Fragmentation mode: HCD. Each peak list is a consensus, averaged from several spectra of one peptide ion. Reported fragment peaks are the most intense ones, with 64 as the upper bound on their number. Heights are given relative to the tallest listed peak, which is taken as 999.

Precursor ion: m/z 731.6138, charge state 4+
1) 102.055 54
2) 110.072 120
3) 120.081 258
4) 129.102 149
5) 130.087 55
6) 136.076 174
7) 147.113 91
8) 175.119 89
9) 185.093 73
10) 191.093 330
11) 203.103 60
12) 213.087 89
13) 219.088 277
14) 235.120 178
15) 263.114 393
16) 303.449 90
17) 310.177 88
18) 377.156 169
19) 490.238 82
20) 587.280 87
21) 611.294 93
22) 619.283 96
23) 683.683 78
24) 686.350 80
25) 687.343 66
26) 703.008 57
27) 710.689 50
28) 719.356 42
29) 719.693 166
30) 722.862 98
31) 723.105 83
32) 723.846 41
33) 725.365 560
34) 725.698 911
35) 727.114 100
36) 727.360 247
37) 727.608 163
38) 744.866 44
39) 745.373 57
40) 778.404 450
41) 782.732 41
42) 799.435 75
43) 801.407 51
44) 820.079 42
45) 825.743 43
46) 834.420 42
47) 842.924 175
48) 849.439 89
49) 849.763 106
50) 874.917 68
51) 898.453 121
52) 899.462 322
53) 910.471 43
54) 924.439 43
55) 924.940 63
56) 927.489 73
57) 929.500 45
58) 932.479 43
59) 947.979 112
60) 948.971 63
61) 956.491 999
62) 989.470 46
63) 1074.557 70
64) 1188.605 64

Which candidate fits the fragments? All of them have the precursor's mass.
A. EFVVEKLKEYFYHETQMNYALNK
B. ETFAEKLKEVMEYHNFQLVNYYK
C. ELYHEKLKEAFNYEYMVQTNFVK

Answer B: ETFAEKLKEVMEYHNFQLVNYYK.

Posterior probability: 99%
Fragment matches: immonium F 120.08, precursor-NH3^4 727.36, immonium Y 136.08, precursor-NH3^4+i 727.61, y1-H2O 129.10, y21^3 898.45, immonium H 110.07, y20^3+i 849.76, precursor-H2O^4 727.11, y1 147.11, b2-H2O 213.09, y20^3 849.44, y2 310.18, y4 587.28, y5 686.35, y6 799.44, y7 927.49, y8 1074.56, y13^2 874.92, y5+i 687.34, y9 1188.61, y14^2+i 924.94, a2 203.10, y11^2+i 745.37, y1-NH3 130.09, a1 102.06, b7-H2O 801.41, b8-H2O 929.50, y11^2 744.87, y14^2 924.44, y19^3 825.74, y7-NH3 910.47, y18^3 782.73